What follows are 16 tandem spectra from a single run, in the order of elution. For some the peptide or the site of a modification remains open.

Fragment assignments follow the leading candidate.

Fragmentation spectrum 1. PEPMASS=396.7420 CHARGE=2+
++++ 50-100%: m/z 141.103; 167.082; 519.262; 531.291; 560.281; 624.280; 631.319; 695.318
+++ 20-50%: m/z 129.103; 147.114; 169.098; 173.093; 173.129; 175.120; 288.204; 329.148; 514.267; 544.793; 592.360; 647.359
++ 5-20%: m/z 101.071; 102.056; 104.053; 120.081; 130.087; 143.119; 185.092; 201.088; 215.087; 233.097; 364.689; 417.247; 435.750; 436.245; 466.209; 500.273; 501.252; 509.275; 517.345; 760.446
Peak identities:
  175.12 y1
  288.20 y2
  101.07 a2
  120.08 Imm-F
Best hit: AGTFKLR, 40% / AGFKTIR, 10%
Observed mass: 791.469 Da

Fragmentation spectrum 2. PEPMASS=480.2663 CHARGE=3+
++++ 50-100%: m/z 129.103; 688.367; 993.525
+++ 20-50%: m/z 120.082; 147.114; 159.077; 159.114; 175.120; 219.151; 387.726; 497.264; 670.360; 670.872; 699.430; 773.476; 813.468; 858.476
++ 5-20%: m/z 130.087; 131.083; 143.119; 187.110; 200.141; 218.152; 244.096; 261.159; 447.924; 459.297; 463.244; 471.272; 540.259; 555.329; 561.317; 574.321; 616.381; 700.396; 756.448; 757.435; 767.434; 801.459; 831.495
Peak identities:
  175.12 y1
  540.26 y3
  767.43 y5
  993.53 y7
  497.26 y7 2+
  561.32 y8 2+
  670.36 y10 2+
  219.15 a2
  120.08 Imm-F
Best hit: VFAKPEKVYW[Oxidation]R, 70%
Observed mass: 1437.777 Da

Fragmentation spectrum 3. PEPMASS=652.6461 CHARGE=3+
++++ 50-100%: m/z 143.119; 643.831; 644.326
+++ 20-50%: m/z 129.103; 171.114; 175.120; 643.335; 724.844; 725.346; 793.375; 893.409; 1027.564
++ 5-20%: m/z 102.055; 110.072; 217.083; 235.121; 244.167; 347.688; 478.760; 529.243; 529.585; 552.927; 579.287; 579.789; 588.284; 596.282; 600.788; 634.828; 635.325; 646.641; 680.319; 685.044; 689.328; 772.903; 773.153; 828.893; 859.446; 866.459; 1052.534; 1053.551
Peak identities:
  175.12 y1
  347.69 y5 2+
  588.28 y10 2+
  689.33 y11 2+
  724.84 y12 2+
  793.38 y13 2+
  828.89 y14 2+
  552.93 y14 3+
  893.41 y15 2+
  171.11 b2
  579.29 b6
  680.32 y11-H2O 2+
  143.12 a2
  646.64 prec-H2O 3+
  217.08 internal-TD
  102.06 Imm-E
  110.07 Imm-H
  725.35 y12 2+ isotope
Best hit: GIEAHAW[Oxidation]HGATDAEYRR, 55% / GIEAHAWH[Oxidation]GATDAEYRR, 20%
Observed mass: 1954.916 Da

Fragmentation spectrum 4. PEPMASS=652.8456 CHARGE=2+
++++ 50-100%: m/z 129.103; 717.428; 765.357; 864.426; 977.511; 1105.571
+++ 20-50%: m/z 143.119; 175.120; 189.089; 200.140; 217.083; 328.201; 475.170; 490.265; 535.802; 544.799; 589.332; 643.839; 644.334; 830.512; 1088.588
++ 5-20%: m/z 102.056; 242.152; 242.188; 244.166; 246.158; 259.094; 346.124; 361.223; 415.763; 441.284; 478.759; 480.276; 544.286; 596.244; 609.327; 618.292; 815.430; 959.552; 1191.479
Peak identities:
  175.12 y1
  361.22 y3
  490.27 y4
  589.33 y5
  717.43 y6
  830.51 y7
  415.76 y7 2+
  959.55 y8
  480.28 y8 2+
  1088.59 y9
  544.80 y9 2+
  609.33 y10 2+
  217.08 b2
  346.12 b3
  475.17 b4
  815.43 b7
  535.80 y9-H2O 2+
  189.09 a2
  643.84 prec-H2O 2+
  644.33 prec-NH3 2+
  242.19 internal-LK
  259.09 internal-EE
  102.06 Imm-E
Best hit: SEEELKVESVR, 99%
Modified residues: none | Source protein: RNA polymerase sigma factor SigA (sigA, A0A8S0Y4Z0) | Taxon: Acididesulfobacillus acetoxydans | Observed mass: 1303.677 Da | Specificity: one end was not made by the enzyme | Order not fixed by the main ion series: S9-V10

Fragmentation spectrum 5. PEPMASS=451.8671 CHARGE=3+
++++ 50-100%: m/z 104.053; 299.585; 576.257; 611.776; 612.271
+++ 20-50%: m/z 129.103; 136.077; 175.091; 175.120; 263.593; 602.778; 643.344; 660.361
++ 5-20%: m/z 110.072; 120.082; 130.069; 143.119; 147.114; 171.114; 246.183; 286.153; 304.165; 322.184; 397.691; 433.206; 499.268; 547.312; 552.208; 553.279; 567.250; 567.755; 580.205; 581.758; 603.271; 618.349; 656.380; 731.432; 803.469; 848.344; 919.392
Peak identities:
  175.12 y1
  304.17 y2
  433.21 y3
  643.34 y5
  576.26 y10 2+
  611.78 y11 2+
  286.15 y2-H2O
  567.25 y10-H2O 2+
  175.09 a2
  104.05 Imm-M
  567.76 y10-H2O 2+ isotope
Best hit: MAGGQDIPIEER, carrying a calcium ion in place of two protons (+37.947 Da) at an undetermined site, 90%
Source protein: Methylthioribose-1-phosphate isomerase (mtnA, A0A8S0X6P2) | Taxon: Acididesulfobacillus acetoxydans | Observed mass: 1352.579 Da

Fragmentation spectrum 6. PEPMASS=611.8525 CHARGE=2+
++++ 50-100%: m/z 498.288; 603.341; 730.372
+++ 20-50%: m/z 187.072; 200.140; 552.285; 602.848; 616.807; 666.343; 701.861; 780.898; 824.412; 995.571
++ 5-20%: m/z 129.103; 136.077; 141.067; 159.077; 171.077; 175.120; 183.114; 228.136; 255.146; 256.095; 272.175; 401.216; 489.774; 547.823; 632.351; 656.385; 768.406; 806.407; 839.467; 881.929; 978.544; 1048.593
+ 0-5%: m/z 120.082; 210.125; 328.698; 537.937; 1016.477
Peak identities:
  175.12 y1
  401.22 y3
  656.39 y5
  328.70 y5 2+
  995.57 y8
  498.29 y8 2+
  547.82 y9 2+
  228.14 b2
  1048.59 b9
  768.41 y6-NH3
  978.54 y8-NH3
  489.77 y8-NH3 2+
  210.13 b2-H2O
  200.14 a2
  602.85 prec-H2O 2+
  603.34 prec-NH3 2+
Best hit: QVPIEVRPER, 98%
Modified residues: none | Source protein: Small ribosomal subunit protein uS7 (rpsG, A0A8S0XVA0) | Taxon: Acididesulfobacillus acetoxydans | Observed mass: 1221.690 Da | Specificity: one end was not made by the enzyme | Order not fixed by the main ion series: P3-E5, V6-R7, P8-E9

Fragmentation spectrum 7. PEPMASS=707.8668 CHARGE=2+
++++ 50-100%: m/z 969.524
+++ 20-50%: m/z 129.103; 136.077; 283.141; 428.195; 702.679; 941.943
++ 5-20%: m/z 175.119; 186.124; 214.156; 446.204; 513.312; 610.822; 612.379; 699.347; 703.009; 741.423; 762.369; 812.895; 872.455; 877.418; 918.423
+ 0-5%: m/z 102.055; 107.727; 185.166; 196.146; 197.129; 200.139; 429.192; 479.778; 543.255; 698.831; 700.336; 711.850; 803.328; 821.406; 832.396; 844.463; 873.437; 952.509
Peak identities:
  175.12 y1
  513.31 y5
  612.38 y6
  741.42 y7
  872.46 y8
  969.52 y9
  446.20 b4
  543.26 b5
  803.33 b7
  428.20 b4-H2O
  699.35 prec-NH3 2+
  186.12 internal-GK
  283.14 internal-D[Dehydrated]GK
  102.06 Imm-E
  136.08 Imm-Y
Best hit: YD[Dehydrated]GKPMEVGPLAR, 80%
Observed mass: 1413.719 Da

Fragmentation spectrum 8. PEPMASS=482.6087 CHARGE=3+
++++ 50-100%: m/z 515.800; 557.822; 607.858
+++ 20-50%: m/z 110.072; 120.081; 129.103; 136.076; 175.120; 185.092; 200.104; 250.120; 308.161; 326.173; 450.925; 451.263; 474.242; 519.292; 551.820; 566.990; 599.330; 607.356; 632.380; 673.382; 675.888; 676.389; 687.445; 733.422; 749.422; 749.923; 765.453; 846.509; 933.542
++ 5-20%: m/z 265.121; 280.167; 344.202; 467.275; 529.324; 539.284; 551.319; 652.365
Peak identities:
  175.12 y1
  519.29 y4
  632.38 y5
  733.42 y6
  846.51 y7
  933.54 y8
  467.28 y8 2+
  515.80 y9 2+
  551.32 y10 2+
  607.86 y11 2+
  326.17 b3-H2O
  551.82 y10 2+ isotope
Best hit: ETLAPSLTLSEKR at M+1, 99%
Modified residues: none | Source protein: Nuclease SbcCD subunit D (sbcD, A0A8S0WEC3) | Taxon: Acididesulfobacillus acetoxydans | Observed mass: 1444.804 Da (M+1 peak) | Order not fixed by the main ion series: E1-T2, S10-K12

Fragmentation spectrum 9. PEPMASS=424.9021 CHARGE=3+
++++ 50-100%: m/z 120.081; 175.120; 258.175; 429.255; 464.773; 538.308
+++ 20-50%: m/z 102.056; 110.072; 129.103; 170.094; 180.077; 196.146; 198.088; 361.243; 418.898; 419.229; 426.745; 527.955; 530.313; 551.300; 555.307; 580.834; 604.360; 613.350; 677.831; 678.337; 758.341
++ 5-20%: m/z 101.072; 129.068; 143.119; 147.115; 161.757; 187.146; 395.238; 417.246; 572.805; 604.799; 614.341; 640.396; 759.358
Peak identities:
  175.12 y1
  258.18 y4 2+
  429.26 y8 2+
  464.77 y9 2+
  538.31 y10 2+
  198.09 b2
  758.34 b8
  613.35 y5-NH3
  180.08 b2-H2O
  101.07 a1
  170.09 a2
  418.90 prec-H2O 3+
  419.23 prec-NH3 3+
  129.07 internal-AG
  120.08 Imm-F
Best hit: QS[Dehydrated]FAGGLDAIRR, 90%
Modified residues: dehydration on S2 | Source protein: Small acid-soluble spore protein, alpha/beta-type, conserved site (DEACI_0550, A0A8S0W237) | Taxon: Acididesulfobacillus acetoxydans | Observed mass: 1271.684 Da | Order not fixed by the main ion series: Q1-S2, G5-D8, A9-R11

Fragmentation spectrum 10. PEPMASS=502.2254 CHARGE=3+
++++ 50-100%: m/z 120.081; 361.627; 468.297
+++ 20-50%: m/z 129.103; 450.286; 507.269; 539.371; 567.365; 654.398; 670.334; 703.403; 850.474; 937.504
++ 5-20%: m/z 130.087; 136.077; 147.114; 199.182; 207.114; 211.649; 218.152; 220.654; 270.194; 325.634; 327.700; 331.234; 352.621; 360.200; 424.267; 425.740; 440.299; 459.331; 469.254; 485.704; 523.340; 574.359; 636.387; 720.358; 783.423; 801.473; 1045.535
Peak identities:
  360.20 y3
  507.27 y4
  670.33 y5
  783.42 y6
  120.08 Imm-F
  136.08 Imm-Y
Best hit: GTAQNPDIYFQGR, carrying a calcium ion in place of two protons (+37.947 Da) at an undetermined site, 40%
Observed mass: 1503.654 Da

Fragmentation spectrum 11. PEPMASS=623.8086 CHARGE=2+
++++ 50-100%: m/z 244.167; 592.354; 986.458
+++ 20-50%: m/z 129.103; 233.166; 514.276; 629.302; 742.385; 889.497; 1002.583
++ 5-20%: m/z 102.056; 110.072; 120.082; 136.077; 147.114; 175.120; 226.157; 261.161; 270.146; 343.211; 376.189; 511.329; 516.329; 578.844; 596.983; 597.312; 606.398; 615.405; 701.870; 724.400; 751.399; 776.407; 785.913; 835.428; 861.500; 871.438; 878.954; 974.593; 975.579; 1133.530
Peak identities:
  175.12 y1
  343.21 y3
  514.28 y5
  629.30 y6
  742.39 y7
  871.44 y8
  986.46 y9
  1133.53 y10
  261.16 b2
  376.19 b3
  233.17 a2
  102.06 Imm-E
  120.08 Imm-F
Best hit: IFDELN[Deamidated]GNPAR, 99%
Modified residues: deamidation on N6 | Source protein: 4Fe-4S ferredoxin-type, iron-sulphur binding domain protein (DEACI_4124, A0A8S0X1U4) | Taxon: Acididesulfobacillus acetoxydans | Observed mass: 1245.603 Da | Order not fixed by the main ion series: G7-N8, P9-A10

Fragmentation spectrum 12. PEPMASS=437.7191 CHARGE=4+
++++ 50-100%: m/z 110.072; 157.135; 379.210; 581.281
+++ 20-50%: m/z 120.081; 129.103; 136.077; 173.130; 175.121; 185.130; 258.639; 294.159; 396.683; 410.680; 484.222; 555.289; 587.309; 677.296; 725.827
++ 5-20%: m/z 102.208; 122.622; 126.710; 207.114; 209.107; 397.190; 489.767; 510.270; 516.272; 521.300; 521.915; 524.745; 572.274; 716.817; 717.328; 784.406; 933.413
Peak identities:
  175.12 y1
  379.21 y3
  516.27 y4
  258.64 y4 2+
  587.31 y5
  294.16 y5 2+
  677.30 y12 2+
  725.83 y13 2+
  484.22 y13 3+
  521.92 y14 3+
  185.13 b2
  716.82 y13-H2O 2+
  157.14 a2
  110.07 Imm-H
  120.08 Imm-F
Best hit: IAIPSNGELLDAHFGR and a calcium ion in place of two protons (+37.947 Da), position not fixed by the fragments, 40%
Observed mass: 1746.847 Da

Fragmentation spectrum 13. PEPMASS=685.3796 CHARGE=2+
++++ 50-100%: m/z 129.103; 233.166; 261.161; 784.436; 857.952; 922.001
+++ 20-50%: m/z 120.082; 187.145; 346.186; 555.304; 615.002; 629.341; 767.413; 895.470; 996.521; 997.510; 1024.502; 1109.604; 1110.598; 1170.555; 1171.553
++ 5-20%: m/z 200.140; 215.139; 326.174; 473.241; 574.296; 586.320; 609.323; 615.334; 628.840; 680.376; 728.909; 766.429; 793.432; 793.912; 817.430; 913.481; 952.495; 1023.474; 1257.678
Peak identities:
  346.19 y3
  574.30 y5
  784.44 y7
  913.48 y8
  996.52 y9
  1109.60 y10
  555.30 y10 2+
  628.84 y11 2+
  261.16 b2
  766.43 y7-H2O
  767.41 y7-NH3
  895.47 y8-H2O
  233.17 a2
  326.17 internal-IT[Dehydrated]E
  473.24 internal-FIT[Dehydrated]E
  120.08 Imm-F
  629.34 y11 2+ isotope
  1110.60 y10 isotope
Best hit: IFIT[Dehydrated]EPLLDNGR, 85% / IFITE[Dehydrated]PLLDNGR, 5%
Modified residues: dehydration on T4 | Source protein: Adenylyl-sulfate reductase (DEACI_0465, A0A8S0XAH9) | Taxon: Acididesulfobacillus acetoxydans | Observed mass: 1368.745 Da | Order not fixed by the main ion series: P6-L7, L8-D9, N10-R12

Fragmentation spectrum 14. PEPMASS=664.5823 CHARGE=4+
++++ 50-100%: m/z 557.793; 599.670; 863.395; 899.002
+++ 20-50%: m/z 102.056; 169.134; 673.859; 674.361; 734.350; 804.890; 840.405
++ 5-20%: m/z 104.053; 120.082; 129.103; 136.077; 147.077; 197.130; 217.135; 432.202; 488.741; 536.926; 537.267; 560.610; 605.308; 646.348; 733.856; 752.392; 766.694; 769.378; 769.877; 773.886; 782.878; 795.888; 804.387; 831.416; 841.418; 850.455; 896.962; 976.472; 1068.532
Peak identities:
  147.08 y1
  733.86 y15 2+
  769.38 y16 2+
  804.89 y17 2+
  840.41 y18 2+
  896.96 y19 2+
  605.31 b5
  734.35 b6
  863.40 b7
  432.20 b7 2+
  976.47 b8
  488.74 b8 2+
  795.89 y17-H2O 2+
  831.42 y18-H2O 2+
  102.06 Imm-E
  120.08 Imm-F
  769.88 y16 2+ isotope
Best hit: TREFAEELAAAGADRLGTSSGPALVQ and a potassium ion in place of a proton (+37.956 Da), position not fixed by the fragments, 40%
Observed mass: 2654.300 Da

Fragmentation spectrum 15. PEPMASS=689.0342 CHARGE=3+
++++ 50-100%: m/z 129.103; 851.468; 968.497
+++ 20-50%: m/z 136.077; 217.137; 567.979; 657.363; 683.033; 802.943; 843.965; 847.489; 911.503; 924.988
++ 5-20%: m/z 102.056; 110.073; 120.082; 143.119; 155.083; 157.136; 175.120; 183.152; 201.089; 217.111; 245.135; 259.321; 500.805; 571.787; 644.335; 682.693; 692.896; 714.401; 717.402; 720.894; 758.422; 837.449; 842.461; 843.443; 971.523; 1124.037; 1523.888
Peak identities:
  175.12 y1
  500.81 y9 2+
  692.90 y13 2+
  843.44 y16 2+
  924.99 y17 2+
  968.50 y18 2+
  682.69 prec-H2O 3+
  683.03 prec-NH3 3+
  102.06 Imm-E
  136.08 Imm-Y
Best hit: KSYGDEAALESRVAEILGR at M+1, 90%
Modified residues: none | Source protein: Histidinol dehydrogenase (hisD, A0A8S0X6C4) | Taxon: Acididesulfobacillus acetoxydans | Observed mass: 2064.081 Da (M+1 peak) | Order not fixed by the main ion series: G4-E6, A7-E10, S11-G18

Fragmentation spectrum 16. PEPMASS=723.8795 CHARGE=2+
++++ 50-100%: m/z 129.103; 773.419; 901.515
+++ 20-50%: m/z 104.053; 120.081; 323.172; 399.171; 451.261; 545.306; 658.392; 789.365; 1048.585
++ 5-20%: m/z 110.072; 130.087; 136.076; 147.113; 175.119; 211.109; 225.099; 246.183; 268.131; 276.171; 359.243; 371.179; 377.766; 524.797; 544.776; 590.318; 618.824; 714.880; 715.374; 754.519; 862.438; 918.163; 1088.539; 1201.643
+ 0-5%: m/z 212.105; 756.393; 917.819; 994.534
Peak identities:
  175.12 y1
  359.24 y3
  545.31 y5
  658.39 y6
  773.42 y7
  901.52 y8
  451.26 y8 2+
  1048.59 y9
  524.80 y9 2+
  590.32 y10 2+
  618.82 y11 2+
  211.11 b2
  268.13 b3
  399.17 b4
  789.37 b7
  756.39 y7-NH3
  371.18 a4
  714.88 prec-H2O 2+
  276.17 internal-FK
  104.05 Imm-M
  120.08 Imm-F
Best hit: IN[Ammonia-loss]GMFKDIGEALR, 75%
Observed mass: 1445.744 Da

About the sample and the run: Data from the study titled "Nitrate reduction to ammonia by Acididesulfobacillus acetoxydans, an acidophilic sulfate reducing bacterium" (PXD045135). Sample: Acididesulfobacillus acetoxydans. Proteolysis was carried out with trypsin. The peptide ions were fragmented by HCD; the mass spectrometer was Orbitrap Exploris 480.